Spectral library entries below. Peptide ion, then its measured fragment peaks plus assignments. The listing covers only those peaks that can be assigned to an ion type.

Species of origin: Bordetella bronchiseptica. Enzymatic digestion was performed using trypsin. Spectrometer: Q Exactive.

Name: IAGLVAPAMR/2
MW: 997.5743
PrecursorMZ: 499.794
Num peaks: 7
157.133 69 a2
175.118 100 y1
185.128 71 b2
242.149 73 b3
545.286 48 y5
644.353 74 y6
814.457 30 y8
Match confidence: 99%